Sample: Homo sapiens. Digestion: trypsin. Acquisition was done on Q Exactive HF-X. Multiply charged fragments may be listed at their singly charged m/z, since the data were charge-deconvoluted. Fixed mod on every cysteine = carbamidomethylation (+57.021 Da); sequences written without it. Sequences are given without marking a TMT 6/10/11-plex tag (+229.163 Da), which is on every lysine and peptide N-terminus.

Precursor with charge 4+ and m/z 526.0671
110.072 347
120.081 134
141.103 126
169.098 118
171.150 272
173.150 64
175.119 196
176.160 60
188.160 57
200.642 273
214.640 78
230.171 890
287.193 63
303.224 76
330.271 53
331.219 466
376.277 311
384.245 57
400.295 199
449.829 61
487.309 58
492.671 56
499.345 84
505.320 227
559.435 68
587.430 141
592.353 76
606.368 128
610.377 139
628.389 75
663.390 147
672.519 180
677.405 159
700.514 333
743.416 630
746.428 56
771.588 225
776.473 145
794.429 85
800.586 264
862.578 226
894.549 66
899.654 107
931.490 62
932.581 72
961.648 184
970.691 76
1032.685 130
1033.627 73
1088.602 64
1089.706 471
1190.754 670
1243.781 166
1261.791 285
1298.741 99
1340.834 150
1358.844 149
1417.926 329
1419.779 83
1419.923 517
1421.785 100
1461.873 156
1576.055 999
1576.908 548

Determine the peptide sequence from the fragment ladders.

The precursor at m/z 526.0671, charge 4+, has a neutral mass of 2100.239 Da.

y ladder, starting at 19.018 for water plus a proton, read from the C-terminus:
y1 376.277: +357.259 = K(+229.16)
y2 505.320: +129.043 = E
y3 862.578: +357.258 = K(+229.16)
y4 961.648: +99.070 = V
y5 1032.685: +71.037 = A
y6 1089.706: +57.021 = G
y7 1190.754: +101.048 = T
y8 1261.791: +71.037 = A
y9 1358.844: +97.053 = P
MH+ minus the last y ion: 742.40 = residues left unassigned

We read the b series from the N-terminus, starting from a proton (1.007):
b1 331.219: +330.212 = T with the terminal +229.16
b? 628.389: +297.170 = residues left unassigned
b? 743.416: +115.027 = D

What the steps support is T[297.170 Da]DPATGAVKEK; they leave the rest open.

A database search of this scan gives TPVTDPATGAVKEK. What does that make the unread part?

- PVT: calculated 297.169, observed 297.170
The peptide's calculated mass is 2100.240 Da.

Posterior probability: 99%
Peaks accounted for:
tag ion 230.171
y7 1190.754
b5 743.416
y6 1089.706
b1 331.219
y1 376.277
y8 1261.791
y2 505.320
y3 862.578
y4 961.648
y8-H2O 1243.781
y9-H2O 1340.834
y9 1358.844
b4-H2O 610.377
y5 1032.685
a3 499.345
a1 303.224
b4 628.389
y2-H2O 487.309